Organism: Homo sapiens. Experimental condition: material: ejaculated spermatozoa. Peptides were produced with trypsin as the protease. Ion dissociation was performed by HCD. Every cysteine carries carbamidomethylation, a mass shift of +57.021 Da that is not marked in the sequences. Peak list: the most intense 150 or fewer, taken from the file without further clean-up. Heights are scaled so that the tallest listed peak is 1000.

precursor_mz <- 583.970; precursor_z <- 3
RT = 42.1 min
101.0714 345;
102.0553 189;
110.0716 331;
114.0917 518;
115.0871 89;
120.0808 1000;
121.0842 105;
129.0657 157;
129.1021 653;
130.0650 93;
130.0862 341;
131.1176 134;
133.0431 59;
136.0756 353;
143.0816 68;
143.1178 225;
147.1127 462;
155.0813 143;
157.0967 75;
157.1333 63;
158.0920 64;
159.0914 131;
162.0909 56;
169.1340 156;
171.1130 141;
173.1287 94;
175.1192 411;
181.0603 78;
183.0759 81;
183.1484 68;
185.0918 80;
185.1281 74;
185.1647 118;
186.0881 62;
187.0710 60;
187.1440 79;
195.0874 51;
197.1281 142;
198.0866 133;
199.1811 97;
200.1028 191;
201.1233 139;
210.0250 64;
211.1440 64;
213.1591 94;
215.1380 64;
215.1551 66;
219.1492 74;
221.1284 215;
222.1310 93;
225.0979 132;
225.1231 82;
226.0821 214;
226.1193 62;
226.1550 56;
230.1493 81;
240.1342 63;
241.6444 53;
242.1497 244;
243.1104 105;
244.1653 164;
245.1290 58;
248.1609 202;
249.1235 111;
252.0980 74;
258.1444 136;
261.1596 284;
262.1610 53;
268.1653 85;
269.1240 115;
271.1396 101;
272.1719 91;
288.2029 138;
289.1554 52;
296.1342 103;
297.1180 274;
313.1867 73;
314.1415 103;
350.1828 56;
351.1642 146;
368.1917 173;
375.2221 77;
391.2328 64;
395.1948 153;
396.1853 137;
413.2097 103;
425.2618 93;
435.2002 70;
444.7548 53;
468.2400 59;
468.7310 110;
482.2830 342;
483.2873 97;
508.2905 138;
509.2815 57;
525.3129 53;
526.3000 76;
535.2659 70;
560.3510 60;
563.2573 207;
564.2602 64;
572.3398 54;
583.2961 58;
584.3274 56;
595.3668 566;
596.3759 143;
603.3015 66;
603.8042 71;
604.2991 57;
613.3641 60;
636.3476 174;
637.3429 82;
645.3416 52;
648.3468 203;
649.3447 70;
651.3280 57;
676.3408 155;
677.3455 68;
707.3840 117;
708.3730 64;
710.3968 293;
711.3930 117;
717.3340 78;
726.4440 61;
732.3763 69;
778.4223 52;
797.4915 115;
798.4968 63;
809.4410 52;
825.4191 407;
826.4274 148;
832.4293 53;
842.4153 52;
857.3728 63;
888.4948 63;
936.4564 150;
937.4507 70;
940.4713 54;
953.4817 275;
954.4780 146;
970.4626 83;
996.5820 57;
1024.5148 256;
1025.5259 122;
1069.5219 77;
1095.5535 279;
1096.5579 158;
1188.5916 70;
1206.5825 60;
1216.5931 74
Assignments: 101.07 (a1), 110.07 (H immonium), 158.09 (y1-NH3), 175.12 (y1), 225.10 (b2-H2O), 226.08 (b2-NH3), 241.64 (y4^2), 243.11 (b2), 271.14 (internal QAA), 288.20 (y2), 296.13 (b3-H2O), 297.12 (b3-NH3), 313.19 (internal LQA), 314.14 (b3), 396.19 (b4-NH3), 413.21 (b4), 425.26 (y3), 468.24 (y8-H2O^2), 468.73 (y8-NH3^2), 482.28 (y4), 483.29 (y4+i), 508.29 (b5-H2O), 526.30 (b5), 595.37 (y5), 596.38 (y5+i), 603.30 (y11-H2O^2), 603.80 (y11-NH3^2), 636.35 (b6-H2O), 707.38 (b7-H2O), 708.37 (b7-NH3), 710.40 (y6), 778.42 (b8-H2O), 825.42 (y7), 826.43 (y7+i), 936.46 (y8-NH3), 953.48 (y8), 954.48 (y8+i), 1024.51 (y9), 1025.53 (y9+i), 1095.55 (y10), 1096.56 (y10+i), 1206.58 (y11-NH3)
Assignment: QNAVLQAAQDDLGHLR isolated at M+1 (fairly high)
PTMs: none; Formula: C73H121N25O25; Calculated monoisotopic mass: 1747.8965 Da; Intensity explained: 35%; Bond coverage: 14 of 15; Taxon: Homo sapiens; Neutral mass: 1748.888 Da (M+1 peak); Residues the ladder does not order: Q1-N2